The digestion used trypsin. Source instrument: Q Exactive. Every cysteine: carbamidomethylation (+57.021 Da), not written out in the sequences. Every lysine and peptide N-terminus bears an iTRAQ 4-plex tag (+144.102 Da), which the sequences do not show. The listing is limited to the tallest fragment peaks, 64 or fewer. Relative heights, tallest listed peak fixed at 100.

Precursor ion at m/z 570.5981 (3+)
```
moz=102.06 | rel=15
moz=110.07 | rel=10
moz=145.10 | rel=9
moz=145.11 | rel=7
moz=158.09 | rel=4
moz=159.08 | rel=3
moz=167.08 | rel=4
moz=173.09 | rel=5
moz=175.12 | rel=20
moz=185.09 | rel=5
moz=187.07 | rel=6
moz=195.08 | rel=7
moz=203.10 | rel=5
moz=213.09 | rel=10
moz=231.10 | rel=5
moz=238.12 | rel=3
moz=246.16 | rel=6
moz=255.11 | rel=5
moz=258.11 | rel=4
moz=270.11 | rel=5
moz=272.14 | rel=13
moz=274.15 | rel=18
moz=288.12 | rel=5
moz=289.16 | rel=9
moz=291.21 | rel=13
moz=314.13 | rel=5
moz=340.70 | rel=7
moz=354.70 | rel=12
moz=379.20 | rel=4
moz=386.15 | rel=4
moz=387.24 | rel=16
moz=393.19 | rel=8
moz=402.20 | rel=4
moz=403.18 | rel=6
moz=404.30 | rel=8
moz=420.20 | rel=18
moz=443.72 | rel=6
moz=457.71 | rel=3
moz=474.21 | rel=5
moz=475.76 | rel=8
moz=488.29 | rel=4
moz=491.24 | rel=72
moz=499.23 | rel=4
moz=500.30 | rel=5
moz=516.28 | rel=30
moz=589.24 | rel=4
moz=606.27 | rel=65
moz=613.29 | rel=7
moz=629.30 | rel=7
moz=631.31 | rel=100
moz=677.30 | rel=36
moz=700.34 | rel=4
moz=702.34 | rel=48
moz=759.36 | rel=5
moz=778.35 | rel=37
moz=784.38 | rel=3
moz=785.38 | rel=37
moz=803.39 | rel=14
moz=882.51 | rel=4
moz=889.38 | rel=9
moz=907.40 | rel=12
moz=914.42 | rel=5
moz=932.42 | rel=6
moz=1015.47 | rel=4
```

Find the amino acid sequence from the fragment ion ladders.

Precursor neutral mass is 1708.772 Da (m/z 570.5981, charge state 3+).

y ladder (C-terminus first), start = water + proton (19.018):
y1 175.12: +156.10 = R
y2 289.16: +114.04 = N
y3 420.20: +131.04 = M
y4 491.24: +71.04 = A
y5 606.27: +115.03 = D
y6 677.30: +71.03 = A
y7 778.35: +101.05 = T
y8 907.40: +129.05 = E
From: last y ion; to: whole peptide (MH+); difference: 802.38 = an unresolved gap

We read the b series from the N-terminus, starting from a proton (1.007):
b1 274.15: +273.14 = E with the terminal +144.10
b2 387.24: +113.09 = L/I
b3 516.28: +129.04 = E
b4 631.31: +115.03 = D
b5 702.34: +71.03 = A
b6 803.39: +101.05 = T
b7 932.42: +129.03 = E

The peptide in the match is ELEDATETADAMNR, at 1708.770 Da by calculation. The steps do not tell L from I, so the letters chosen there are not shown by the ladders.

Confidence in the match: 99%
Explained peaks: b4 (631.31) | y4 (491.24) | y5 (606.27) | b5 (702.34) | y7 (778.35) | b6-H2O (785.38) | y6 (677.30) | b3 (516.28) | y1 (175.12) | b1 (274.15) | y3 (420.20) | b2 (387.24) | immonium E (102.06) | b6 (803.39) | y2-NH3 (272.14) | y8 (907.40) | int(TE-H2O) (213.09) | y8-H2O (889.38) | int(AT-CO) (145.10) | y2 (289.16) | b4-H2O (613.29) | tag ion (145.11) | b7 (932.42) | y3-NH3 (403.18) | int(DA) (187.07) | a1 (246.16) | int(AT) (173.09) | int(DAT) (288.12) | int(TE) (231.10) | b7-H2O (914.42) | y4-NH3 (474.21) | int(DAT-H2O) (270.11) | int(TE-CO) (203.10) | y5-NH3 (589.24) | a3 (488.29) | y1-NH3 (158.09) | b8-H2O (1015.47) | int(ADA) (258.11) | int(DA-CO) (159.08)